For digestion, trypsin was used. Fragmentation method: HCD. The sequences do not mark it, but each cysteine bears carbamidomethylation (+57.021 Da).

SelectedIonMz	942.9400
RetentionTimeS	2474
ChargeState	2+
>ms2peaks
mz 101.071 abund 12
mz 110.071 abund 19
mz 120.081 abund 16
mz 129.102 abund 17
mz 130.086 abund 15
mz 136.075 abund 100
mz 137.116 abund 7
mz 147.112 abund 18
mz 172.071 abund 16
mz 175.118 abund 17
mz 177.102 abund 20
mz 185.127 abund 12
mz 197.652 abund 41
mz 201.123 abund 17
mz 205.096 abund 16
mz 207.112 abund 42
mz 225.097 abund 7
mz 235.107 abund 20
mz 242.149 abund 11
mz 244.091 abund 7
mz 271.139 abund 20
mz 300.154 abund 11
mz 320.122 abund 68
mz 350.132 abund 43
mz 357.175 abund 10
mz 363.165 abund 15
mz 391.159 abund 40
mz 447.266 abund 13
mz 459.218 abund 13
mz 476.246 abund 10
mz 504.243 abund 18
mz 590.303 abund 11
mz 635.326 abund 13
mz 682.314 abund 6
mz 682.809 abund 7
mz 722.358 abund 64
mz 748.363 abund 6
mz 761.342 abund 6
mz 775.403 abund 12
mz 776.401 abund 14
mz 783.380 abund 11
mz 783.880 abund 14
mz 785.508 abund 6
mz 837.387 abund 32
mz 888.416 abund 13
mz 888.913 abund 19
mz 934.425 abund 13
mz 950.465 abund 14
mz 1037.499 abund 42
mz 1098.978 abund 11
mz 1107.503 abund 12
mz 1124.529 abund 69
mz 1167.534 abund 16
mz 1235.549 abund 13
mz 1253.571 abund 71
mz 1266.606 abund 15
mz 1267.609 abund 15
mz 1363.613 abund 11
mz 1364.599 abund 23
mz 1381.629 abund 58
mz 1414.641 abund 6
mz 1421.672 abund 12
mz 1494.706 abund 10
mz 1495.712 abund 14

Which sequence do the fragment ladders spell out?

Since the precursor at m/z 942.9400 has charge 2+, its neutral mass is 1883.865 Da.

y series, read from the C-terminus, starting from water plus a proton (19.018):
y1 147.112: +128.094 = K
y(n) 447.266: +300.154 = an open gap
y(n) 635.326: +188.060 = a gap, perhaps G + M, or S + T
y(n) 722.358: +87.032 = S
y(n) 837.387: +115.029 = D
y(n) 950.465: +113.078 = L/I
y(n) 1037.499: +87.034 = S
y(n) 1124.529: +87.030 = S
y(n) 1253.571: +129.042 = E
y(n) 1381.629: +128.058 = Q
y(n) 1494.706: +113.077 = L/I
Last y ion to whole peptide (MH+): 390.17 = an open gap

b ladder as read from the N-terminus, with a proton (1.007) as the base:
b2 205.096: +204.089 = a gap, perhaps F + G
b3 320.122: +115.026 = D
b4 391.159: +71.037 = A
b5 504.243: +113.084 = L/I
b7 761.342: +257.099 = a gap, perhaps A + W, or C(+57.02) + P, or E + Q

The steps fix [gap 204.089]DALQESSLDS[gap 188.060][gap 300.154]K, where a mass stands for residues that they leave open. L is written for L/I.

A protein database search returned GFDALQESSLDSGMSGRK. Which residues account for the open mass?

The gap of 204.089 is GF, calculated 204.090.
The gap of 188.060 is GM, calculated 188.062.
The gap of 300.154 is SGR, calculated 300.155.
The peptide's calculated mass is 1883.868 Da.

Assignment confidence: near certain, 99%
Identified fragments:
101.071: Imm-Q
120.081: Imm-F
129.102: y1-H2O
130.086: y1-NH3
147.112: y1
177.102: a2
185.127: internal-AL
201.123: internal-SL
205.096: b2
242.149: internal-LQ
300.154: internal-DAL
320.122: b3
363.165: a4
391.159: b4
447.266: y4
476.246: a5
504.243: b5
635.326: y6
682.314: y13-H2O 2+
682.809: y13-NH3 2+
722.358: y7
761.342: b7
783.380: y15 2+
783.880: y15 2+ isotope
837.387: y8
934.425: precursor-NH3 2+
950.465: y9
1037.499: y10
1107.503: y11-NH3
1124.529: y11
1253.571: y12
1363.613: y13-H2O
1364.599: y13-NH3
1381.629: y13
1494.706: y14
1495.712: y14 isotope